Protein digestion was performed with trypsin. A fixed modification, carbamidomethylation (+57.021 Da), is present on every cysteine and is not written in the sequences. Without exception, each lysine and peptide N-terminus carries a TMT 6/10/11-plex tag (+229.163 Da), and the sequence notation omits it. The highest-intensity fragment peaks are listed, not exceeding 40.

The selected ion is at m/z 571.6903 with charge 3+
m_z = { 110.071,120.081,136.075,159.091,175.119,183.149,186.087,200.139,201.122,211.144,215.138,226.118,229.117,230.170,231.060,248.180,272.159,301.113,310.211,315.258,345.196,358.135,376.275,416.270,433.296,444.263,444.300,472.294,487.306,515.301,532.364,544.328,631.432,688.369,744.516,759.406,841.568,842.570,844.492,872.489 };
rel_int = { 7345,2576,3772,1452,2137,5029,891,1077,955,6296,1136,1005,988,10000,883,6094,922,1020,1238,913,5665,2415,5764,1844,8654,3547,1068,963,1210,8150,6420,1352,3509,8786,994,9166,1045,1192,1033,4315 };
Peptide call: TLEDAIPLVVGK - confident
Molecular formula: C73[13C]8H139N15[15N]2O22
Monoisotopic mass: 1712.0490 Da
Matched intensity: 48%
Backbone bonds with an ion: 9 of 11
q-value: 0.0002
Residues whose order the peaks leave open: T1-L2, E3-D4
Identified fragments: 230.170 intact tag, 310.211 internal-PLV, 376.275 y1, 416.270 y2-NH3, 433.296 y2, 444.300 b2, 532.364 y3, 631.432 y4, 688.369 b4, 744.516 y5, 759.406 b5, 841.568 y6, 844.492 a6, 872.489 b6